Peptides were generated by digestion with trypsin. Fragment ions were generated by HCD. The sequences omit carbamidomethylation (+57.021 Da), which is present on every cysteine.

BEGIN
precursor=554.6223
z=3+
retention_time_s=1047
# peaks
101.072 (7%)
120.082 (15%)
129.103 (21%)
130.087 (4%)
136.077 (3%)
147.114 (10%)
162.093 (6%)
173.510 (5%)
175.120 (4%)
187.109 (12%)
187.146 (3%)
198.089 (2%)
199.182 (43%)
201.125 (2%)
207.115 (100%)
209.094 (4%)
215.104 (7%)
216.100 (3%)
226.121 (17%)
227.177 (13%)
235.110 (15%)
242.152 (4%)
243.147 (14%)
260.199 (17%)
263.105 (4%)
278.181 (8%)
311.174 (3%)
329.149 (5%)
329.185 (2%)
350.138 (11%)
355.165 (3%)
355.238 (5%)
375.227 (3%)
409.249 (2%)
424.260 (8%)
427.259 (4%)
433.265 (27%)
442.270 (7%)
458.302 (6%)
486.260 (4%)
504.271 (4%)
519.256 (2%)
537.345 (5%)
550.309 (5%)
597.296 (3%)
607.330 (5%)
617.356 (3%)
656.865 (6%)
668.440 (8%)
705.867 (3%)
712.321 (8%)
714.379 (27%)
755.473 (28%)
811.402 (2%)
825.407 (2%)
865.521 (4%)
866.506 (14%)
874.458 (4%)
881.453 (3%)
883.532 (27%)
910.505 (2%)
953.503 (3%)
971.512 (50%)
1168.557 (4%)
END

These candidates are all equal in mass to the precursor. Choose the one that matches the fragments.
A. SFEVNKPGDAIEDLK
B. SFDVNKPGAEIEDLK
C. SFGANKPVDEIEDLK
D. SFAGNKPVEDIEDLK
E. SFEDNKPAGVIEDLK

Choose B, SFDVNKPGAEIEDLK.

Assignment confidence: 99%
Peak assignments: 120.082: imm. F; 129.103: y(1)-H2O; 130.087: y(1)-NH3; 147.114: y(1); 187.109: DV-CO internal; 207.115: a(2); 215.104: DV internal; 226.121: PGA internal; 235.110: b(2); 243.147: NK internal; 260.199: y(2); 263.105: FD internal; 329.149: DVN internal; 350.138: b(3); 355.165: PGAE internal; 375.227: y(3); 486.260: y(9)(2+); 504.271: y(4); 550.309: y(10)(2+); 597.296: PGAEIE internal; 607.330: y(11)(2+); 617.356: y(5); 656.865: y(12)(2+); 705.867: y(13)-NH3(2+); 714.379: y(13)(2+); 874.458: y(8); 953.503: y(9)-H2O; 971.512: y(9)